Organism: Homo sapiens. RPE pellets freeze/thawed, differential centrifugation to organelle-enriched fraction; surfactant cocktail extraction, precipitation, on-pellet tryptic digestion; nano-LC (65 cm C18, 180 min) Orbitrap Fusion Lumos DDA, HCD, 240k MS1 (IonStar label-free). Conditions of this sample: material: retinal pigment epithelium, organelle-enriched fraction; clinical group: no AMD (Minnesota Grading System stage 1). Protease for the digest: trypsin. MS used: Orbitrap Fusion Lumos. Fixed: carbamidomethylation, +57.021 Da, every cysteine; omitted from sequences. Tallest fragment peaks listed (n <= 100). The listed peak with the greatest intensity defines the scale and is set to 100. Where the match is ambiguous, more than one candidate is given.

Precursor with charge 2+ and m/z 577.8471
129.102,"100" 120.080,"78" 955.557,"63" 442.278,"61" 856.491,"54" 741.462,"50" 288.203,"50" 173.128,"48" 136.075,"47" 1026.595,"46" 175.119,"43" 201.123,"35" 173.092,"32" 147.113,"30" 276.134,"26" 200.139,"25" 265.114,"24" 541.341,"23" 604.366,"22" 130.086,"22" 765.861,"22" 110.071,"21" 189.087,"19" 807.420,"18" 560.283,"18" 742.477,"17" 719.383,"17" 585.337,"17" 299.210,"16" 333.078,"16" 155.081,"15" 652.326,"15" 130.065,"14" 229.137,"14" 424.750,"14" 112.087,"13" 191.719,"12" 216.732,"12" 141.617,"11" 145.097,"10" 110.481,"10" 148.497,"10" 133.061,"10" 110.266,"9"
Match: KAVDSLVPIGR
Certainty: 0.99
Next best: nothing close
Mods: none
Explained intensity: 32%
Cleavages seen: 7 of 10
From protein: ATP synthase F(1) complex subunit alpha, mitochondrial (ATP5F1A, P25705)
Protein positions: 194-204
Species: Homo sapiens
Neutral mass: 1153.680 Da
Peptide ends: one end was not made by the enzyme
Residues whose order the peaks leave open: S5-L6, P8-G10
Ion assignments: 112.09 -> Imm-R-NH3 | 175.12 -> y1 | 200.14 -> b2 | 299.21 -> b3 | 442.28 -> y4 | 541.34 -> y5 | 741.46 -> y7 | 856.49 -> y8 | 955.56 -> y9 | 1026.60 -> y10